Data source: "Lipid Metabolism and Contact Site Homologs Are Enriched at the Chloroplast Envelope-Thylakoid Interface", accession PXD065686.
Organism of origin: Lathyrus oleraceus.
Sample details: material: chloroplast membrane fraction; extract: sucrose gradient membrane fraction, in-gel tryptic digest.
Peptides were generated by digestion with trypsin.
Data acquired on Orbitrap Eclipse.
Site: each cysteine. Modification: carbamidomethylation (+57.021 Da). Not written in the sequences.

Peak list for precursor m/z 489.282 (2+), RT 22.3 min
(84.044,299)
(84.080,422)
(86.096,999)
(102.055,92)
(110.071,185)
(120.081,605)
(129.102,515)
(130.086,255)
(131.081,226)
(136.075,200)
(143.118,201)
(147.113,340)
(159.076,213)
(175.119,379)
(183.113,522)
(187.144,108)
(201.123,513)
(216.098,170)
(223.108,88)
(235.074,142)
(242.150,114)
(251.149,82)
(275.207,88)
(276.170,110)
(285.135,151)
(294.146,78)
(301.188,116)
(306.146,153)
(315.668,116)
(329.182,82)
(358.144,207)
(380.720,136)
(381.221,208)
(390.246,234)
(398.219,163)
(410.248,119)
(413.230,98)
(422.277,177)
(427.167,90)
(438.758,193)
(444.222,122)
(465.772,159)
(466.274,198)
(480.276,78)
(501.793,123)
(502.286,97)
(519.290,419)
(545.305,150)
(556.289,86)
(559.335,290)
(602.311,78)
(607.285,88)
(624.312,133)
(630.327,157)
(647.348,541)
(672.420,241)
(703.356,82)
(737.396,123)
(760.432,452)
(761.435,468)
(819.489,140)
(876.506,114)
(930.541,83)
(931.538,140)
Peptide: TGFLHFKK (0.99)
Explained intensity: 42%; Bond coverage: 7 of 7; Order taken from the database: none
Fragment annotation:
y1 147.11
y2 275.21
y3 422.28
y4 559.34
y5 672.42
y6 819.49
y6 2+ 410.25
y7 876.51
y7 2+ 438.76
b2 159.08
b3 306.15
b5 556.29
b6 703.36
y1-H2O 129.10
y1-NH3 130.09
a2 131.08
precursor-H2O 2+ 480.28
internal-FLH 398.22
internal-HFK 413.23
imm. K-NH3 84.08
imm. L/I 86.10
imm. H 110.07
imm. F 120.08
Likely co-fragmented peptide: EVM(ox)SAGIIQESKR [z=3] - y1 175.12, y3 390.25, y4 519.29, y5 647.35, y6 760.43, y8 930.54